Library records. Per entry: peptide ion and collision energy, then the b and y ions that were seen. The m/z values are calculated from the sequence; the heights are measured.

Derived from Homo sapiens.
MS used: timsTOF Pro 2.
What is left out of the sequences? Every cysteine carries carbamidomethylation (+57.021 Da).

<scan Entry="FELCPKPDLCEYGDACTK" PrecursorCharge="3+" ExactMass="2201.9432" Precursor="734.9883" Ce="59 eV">
<MZ>248.1605 277.1183 388.1940 390.2024 408.1911 472.1949 479.2282 494.2339 550.2330 594.2552 651.2767 695.3125 714.7921 775.3807 778.8396 814.3400 827.3660 872.4335 907.3813 943.3826 987.4604 1028.4447 1100.5444 1103.4132 1260.5752 1331.5243 1389.6177 1428.5770 1653.7247</MZ>
<h>40 100 42 47 41 42 93 47 39 73 41 64 58 31 41 41 67 33 76 75 41 50 44 53 7 30 19 50 13</h>
<label>"y2" "b2" "b6++" "b3" "y3" "y8++" "y4" "b8++" "b4" "y5" "y6" "b11++" "y12++" "b6" "y13++" "y7" "y14++" "b7" "y15++" "y8" "b8" "y17++" "b9" "y9" "b10" "y11" "b11" "y12" "y14"</label>
</scan>

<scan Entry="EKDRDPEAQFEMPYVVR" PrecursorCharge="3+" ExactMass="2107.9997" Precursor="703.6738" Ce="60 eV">
<MZ>274.1874 317.1896 373.1718 373.2558 529.2729 535.2491 536.3191 633.3719 644.2998 673.3046 741.3526 764.4124 870.3952 893.4550 918.4171 941.4323 1040.5233 1069.4908 1168.5819 1216.5593 1345.6019 1476.6423</MZ>
<h>19 69 37 40 33 40 38 100 47 30 34 31 22 29 13 31 36 6 29 7 19 7</h>
<label>"y2" "y5++" "b3" "y3" "b4" "b9++" "y4" "y5" "b5" "b11++" "b6" "y6" "b7" "y7" "b15++" "b8" "y8" "b9" "y9" "b10" "b11" "b12"</label>
</scan>

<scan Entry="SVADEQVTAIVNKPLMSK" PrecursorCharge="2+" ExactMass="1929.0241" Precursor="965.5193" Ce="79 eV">
<MZ>234.1448 478.2694 502.2144 575.3221 630.2729 703.4171 817.4600 916.5284 1029.6125 1100.6497 1201.6973 1428.8243</MZ>
<h>57 16 94 88 100 94 48 49 27 73 30 69</h>
<label>"y2" "y4" "b5" "y5" "b6" "y6" "y7" "y8" "y9" "y10" "y11" "y13"</label>
</scan>

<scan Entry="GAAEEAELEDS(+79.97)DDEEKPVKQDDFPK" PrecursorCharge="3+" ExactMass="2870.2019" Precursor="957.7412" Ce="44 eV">
<MZ>129.0659 147.1128 200.1030 244.1656 506.2609 529.2253 601.3324 621.2878 730.3750 749.3464 877.4414 1073.5626 1201.6576 1459.7427</MZ>
<h>100 26 29 24 30 23 17 17 25 19 22 13 15 14</h>
<label>"b2" "y1" "b3" "y2" "y4" "b6" "y10++" "y5" "y12++" "y6" "y7" "y9" "y10" "y12"</label>
</scan>

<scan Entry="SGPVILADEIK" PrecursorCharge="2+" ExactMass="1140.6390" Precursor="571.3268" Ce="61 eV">
<MZ>242.1135 341.1819 504.2664 575.3035 688.3876 801.4716 900.5400</MZ>
<h>100 88 99 79 90 57 67</h>
<label>"b3" "b4" "y4" "y5" "y6" "y7" "y8"</label>
</scan>

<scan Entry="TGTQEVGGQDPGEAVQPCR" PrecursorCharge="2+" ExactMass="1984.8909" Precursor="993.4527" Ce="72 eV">
<MZ>175.1190 260.1241 388.1827 432.2024 517.2253 560.2609 616.2937 659.3293 730.3665 858.3952 916.4305 973.4221 1013.4833 1128.5103 1313.5903 1327.5760 1370.6117 1426.6445 1469.6802 1554.7030 1598.7228</MZ>
<h>30 87 100 91 40 60 44 57 56 12 10 61 84 47 59 28 23 47 36 10 82</h>
<label>"y1" "b3" "b4" "y3" "b5" "y4" "b6" "y5" "y6" "b9" "y8" "b10" "y9" "y10" "y12" "b14" "y13" "b15" "y14" "b16" "y15"</label>
</scan>

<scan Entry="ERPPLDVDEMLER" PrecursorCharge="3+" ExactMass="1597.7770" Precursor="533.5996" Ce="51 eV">
<MZ>175.1190 286.1510 304.1616 383.2037 417.2456 480.2565 526.2563 548.2861 560.2712 593.3406 657.3239 677.3287 708.3675 792.3557 807.4359 891.4241 922.4629 1006.4510 1051.5055 1182.5459 1216.5878</MZ>
<h>50 99 33 51 88 31 54 100 19 34 5 49 87 67 25 19 87 26 21 5 18</h>
<label>"y1" "b2" "y2" "b3" "y3" "b4" "b9++" "y4" "y9++" "b5" "y11++" "y5" "b6" "y6" "b7" "y7" "b8" "y8" "b9" "b10" "y10"</label>
</scan>

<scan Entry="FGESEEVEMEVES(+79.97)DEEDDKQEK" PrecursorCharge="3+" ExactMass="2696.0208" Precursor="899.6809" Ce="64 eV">
<MZ>205.0972 276.1554 334.1397 404.2140 421.1718 510.7276 532.3090 550.2144 568.2411 647.3359 651.7403 679.2570 716.2616 762.3629 765.7958 778.3254 830.3171 891.4054 895.8373 907.3680 960.3586 1009.8928 1020.4480 1038.4084 1074.4142 1135.4750 1138.9354 1167.4510 1182.4514 1246.9728 1275.4835 1275.9650 1302.4733 1431.5159 1530.5844 1659.6270 1790.6674 1919.7100</MZ>
<h>83 99 52 100 67 84 96 20 94 100 91 28 9 91 66 53 46 61 57 53 67 55 55 61 58 39 67 47 40 73 46 60 55 47 19 58 20 45</h>
<label>"b2" "y2" "b3" "y3" "b4" "y8++" "y4" "b5" "y9++" "y5" "y10++" "b6" "y11++" "y6" "y12++" "b7" "y13++" "y7" "y14++" "b8" "y15++" "y16++" "y8" "b9" "y17++" "y9" "y18++" "b10" "y19++" "y20++" "y21++" "b21++" "y10" "y11" "y12" "y13" "y14" "y15"</label>
</scan>